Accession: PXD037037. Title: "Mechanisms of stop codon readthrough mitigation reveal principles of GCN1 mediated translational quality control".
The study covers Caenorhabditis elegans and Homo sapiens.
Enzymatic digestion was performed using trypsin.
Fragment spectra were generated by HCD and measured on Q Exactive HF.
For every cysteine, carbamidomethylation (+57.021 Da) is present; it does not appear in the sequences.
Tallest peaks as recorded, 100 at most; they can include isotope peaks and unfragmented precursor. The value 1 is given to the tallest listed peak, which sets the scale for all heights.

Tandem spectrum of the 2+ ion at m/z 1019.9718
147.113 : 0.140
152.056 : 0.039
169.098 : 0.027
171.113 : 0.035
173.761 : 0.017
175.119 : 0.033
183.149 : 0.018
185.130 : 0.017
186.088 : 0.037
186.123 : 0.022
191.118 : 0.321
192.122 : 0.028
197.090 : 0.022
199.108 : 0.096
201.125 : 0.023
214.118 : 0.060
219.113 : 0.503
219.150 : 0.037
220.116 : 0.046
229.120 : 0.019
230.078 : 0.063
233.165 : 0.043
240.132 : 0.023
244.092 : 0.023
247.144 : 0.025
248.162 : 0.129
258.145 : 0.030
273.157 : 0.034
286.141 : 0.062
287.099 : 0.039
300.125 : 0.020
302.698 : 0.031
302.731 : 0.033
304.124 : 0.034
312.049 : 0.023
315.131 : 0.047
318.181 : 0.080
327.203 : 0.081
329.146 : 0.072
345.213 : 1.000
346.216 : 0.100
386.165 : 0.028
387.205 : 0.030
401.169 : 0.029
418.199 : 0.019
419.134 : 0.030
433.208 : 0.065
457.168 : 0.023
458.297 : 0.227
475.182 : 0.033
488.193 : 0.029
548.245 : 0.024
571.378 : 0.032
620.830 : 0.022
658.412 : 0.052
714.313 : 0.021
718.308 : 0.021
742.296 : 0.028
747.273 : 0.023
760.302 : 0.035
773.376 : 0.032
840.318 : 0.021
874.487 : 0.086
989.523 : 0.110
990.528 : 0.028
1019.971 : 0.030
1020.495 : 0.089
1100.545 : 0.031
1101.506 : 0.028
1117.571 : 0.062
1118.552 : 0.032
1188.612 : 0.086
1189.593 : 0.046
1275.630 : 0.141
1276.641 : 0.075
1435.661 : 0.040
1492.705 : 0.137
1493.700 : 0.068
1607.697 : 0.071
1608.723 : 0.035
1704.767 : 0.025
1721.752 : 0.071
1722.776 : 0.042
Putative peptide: AFVNDGCSAQDSESLLPTK (very strong, 99%)
Mods: only the fixed ones
Mass error: -1.1 ppm
Bond coverage: 16 of 18
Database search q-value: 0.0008
Species: Caenorhabditis elegans
Observed mass: 2037.929 Da
Cleavage: one end was not made by the enzyme
Order not fixed by the main ion series: A1-F2, S12-E13
Fragment annotation: y1 147.113 | internal-PT-CO 171.113 | internal-VN-CO 186.123 | a2 191.118 | a2 isotope 192.122 | internal-PT 199.108 | internal-SL 201.125 | internal-VN 214.118 | b2 219.113 | internal-FV-CO 219.150 | b2 isotope 220.116 | internal-ND 230.078 | internal-QD 244.092 | internal-FV 247.144 | y2 248.162 | internal-NDG 287.099 | internal-AQD 315.131 | b3 318.181 | y3-H2O 327.203 | internal-VND 329.146 | y3 345.213 | y3 isotope 346.216 | internal-VNDG 386.165 | y4 458.297 | y5 571.378 | y6 658.412 | b7-NH3 747.273 | y8 874.487 | y9 989.523 | y9 isotope 990.528 | precursor++ 1019.971 | y10-NH3 1100.545 | y10 1117.571 | y11 1188.612 | y12 1275.630 | y12 isotope 1276.641 | y13 1435.661 | y14 1492.705 | y14 isotope 1493.700 | y15 1607.697 | y16 1721.752